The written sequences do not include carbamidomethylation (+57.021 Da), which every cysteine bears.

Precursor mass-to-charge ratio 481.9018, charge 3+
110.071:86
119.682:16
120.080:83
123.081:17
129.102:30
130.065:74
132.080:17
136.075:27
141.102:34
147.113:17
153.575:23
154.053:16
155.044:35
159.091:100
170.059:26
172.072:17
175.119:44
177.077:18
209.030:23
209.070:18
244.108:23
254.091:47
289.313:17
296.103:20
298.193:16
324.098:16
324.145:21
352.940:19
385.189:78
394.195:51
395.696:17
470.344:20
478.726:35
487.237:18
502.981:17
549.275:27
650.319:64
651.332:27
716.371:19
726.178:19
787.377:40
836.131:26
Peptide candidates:
* NGWLWHTLTCR: secure, 99%
Modifications: only the fixed ones; Monoisotopic mass: 1442.6877 Da; Share of listed intensity explained: 47%; Bond coverage: 6 of 10; Protein: Putative Universal stress protein (NITMOv2_1043, A0A0K2G9E5); Location: 217-227; Organism: Nitrospira moscoviensis; Precursor neutral mass: 1442.684 Da
Peak identities:
mz,ion
110.071,imm. H
155.044,b_2-NH3
159.091,imm. W
172.072,b_2
175.119,y_1
244.108,internal-GW
324.145,internal-WH
385.189,y_6-H2O++
394.195,y_6++
478.726,y_7-NH3++
487.237,y_7++
549.275,y_4
650.319,y_5
787.377,y_6

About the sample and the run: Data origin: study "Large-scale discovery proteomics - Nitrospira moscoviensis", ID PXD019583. Species: Nitrospira moscoviensis. Experimental condition: run type: fraction series; strain: M-1; genome: NZ_CP011801.1; material: cells; medium: NOB mineral salts medium with nitrite; setting: membrane bioreactor, steady state; extract: soluble protein fraction, high pH reversed-phase fractionated; fraction: high pH fraction 8. The digesting enzyme was trypsin. For these measurements the instrument was Q Exactive.